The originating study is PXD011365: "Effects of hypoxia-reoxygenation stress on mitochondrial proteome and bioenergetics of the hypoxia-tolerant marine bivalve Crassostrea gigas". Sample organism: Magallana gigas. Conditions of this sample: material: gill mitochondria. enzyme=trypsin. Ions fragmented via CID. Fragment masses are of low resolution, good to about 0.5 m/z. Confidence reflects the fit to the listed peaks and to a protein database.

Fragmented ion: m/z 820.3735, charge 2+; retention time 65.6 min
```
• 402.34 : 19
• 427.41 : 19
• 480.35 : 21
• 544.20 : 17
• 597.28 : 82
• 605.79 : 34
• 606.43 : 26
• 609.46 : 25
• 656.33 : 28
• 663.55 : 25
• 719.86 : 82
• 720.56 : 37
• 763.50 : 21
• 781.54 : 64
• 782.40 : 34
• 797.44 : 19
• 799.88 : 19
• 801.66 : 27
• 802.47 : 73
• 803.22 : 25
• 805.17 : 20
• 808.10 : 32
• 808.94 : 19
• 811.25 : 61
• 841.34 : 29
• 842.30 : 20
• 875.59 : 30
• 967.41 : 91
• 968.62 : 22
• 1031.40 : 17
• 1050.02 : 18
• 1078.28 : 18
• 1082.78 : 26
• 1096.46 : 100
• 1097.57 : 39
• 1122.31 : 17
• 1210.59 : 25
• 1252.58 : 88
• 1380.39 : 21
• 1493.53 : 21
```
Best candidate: NSWGVEWGDEGYIK
Estimated confidence: almost certain, 99%
Mods: none
Molecular formula: C75H102N18O24
Backbone bonds with an ion: 9 of 13
Residues whose order the peaks leave open: N1-S2, G4-V5, G8-D9, G11-Y12
Assignments: y9 at 1096.46 | y8 at 967.41 | y11 at 1252.58 | y12 2+ at 719.86 | y7 at 781.54 | p-H2O 2+ at 811.25 | y9 13C at 1097.57 | y7 13C at 782.40 | b7-H2O at 841.34 | b6-NH3 at 656.33 | y5 at 609.46 | y4 at 480.35 | y13 2+ or y7-H2O at 763.50 | b13 at 1493.53 | b12 at 1380.39 | b5 at 544.20 | b9 at 1031.40